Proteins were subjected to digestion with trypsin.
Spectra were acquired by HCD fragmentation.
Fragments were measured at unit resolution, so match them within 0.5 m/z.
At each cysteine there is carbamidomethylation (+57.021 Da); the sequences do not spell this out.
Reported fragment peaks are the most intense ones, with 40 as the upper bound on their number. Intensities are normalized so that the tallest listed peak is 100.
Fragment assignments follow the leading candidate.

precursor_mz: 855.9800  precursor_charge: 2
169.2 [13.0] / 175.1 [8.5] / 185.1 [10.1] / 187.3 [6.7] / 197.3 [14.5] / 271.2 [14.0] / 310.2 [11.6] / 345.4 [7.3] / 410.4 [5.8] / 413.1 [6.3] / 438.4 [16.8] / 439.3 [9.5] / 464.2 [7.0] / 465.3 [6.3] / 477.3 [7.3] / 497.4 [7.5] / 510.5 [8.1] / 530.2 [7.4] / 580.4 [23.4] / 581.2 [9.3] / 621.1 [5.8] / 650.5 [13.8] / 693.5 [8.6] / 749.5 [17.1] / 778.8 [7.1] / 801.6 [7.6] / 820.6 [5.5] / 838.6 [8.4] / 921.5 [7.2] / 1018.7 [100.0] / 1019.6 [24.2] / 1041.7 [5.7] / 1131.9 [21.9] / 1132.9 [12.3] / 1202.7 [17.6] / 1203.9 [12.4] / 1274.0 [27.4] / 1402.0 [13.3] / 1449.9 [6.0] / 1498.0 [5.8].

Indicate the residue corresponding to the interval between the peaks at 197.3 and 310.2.
The separation is 112.9, consistent with leucine or isoleucine (L/I) at residue mass 113.1.

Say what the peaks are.
* 175.1 = y1
* 464.2 = y4
* 650.5 = y6
* 749.5 = y7
* 820.6 = y8
* 921.5 = y9
* 1018.7 = y10
* 1131.9 = y11
* 1202.7 = y12
* 1274.0 = y13
* 1402.0 = y14
* 197.3 = b2
* 310.2 = b3
* 438.4 = b4
* 580.4 = b6
* 693.5 = b7
* 1498.0 = y15-NH3
* 169.2 = a2
* 410.4 = a4
* 581.2 = b6 isotope
* 1019.6 = y10 isotope
* 1132.9 = y11 isotope

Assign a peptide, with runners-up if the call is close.
PVLQAALPTAVGEAAFR
Match confidence: 99%

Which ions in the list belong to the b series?
b2, b3, b4, b6 and b7.

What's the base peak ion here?
Ion: y10. m/z: 1018.7. Corresponds to the last 10 residues (PTAVGEAAFR), charge 1+.

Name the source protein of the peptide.
peptidylprolyl isomerase (DR_0071, Q9RY79), residues 262 to 278.